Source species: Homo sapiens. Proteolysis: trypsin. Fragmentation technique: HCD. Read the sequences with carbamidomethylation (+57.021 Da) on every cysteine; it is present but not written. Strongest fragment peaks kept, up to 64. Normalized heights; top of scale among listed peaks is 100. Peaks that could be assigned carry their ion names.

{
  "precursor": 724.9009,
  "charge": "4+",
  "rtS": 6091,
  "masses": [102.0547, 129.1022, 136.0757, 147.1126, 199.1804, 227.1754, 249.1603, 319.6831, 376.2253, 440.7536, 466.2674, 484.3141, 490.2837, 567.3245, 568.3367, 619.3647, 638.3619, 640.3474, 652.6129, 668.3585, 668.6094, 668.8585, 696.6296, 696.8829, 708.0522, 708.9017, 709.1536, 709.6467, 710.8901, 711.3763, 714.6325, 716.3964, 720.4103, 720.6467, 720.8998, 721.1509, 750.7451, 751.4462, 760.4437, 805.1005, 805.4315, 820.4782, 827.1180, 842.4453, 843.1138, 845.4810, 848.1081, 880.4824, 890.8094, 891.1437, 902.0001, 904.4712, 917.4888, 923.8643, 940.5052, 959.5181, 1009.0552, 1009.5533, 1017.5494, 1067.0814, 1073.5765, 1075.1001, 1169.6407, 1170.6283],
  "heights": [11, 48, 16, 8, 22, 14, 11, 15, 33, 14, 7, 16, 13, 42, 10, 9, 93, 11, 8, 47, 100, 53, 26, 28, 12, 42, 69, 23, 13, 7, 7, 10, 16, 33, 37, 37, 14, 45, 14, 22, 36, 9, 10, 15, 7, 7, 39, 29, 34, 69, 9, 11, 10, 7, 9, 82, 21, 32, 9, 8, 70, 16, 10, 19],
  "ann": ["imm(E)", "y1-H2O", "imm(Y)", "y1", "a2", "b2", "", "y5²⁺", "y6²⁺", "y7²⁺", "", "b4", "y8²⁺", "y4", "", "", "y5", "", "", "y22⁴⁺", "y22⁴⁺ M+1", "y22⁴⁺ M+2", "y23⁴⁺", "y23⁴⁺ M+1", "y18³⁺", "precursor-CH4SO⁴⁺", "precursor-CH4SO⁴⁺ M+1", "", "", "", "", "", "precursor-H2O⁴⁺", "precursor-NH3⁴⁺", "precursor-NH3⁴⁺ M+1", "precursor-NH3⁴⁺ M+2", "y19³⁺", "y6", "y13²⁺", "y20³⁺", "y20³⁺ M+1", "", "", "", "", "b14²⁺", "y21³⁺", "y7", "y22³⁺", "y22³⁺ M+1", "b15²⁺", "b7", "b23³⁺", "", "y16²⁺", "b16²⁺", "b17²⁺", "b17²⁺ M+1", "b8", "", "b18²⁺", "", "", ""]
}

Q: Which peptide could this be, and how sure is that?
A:
1. LLKEYQELM(+15.99)NVKLALDVEIATYRK [99%]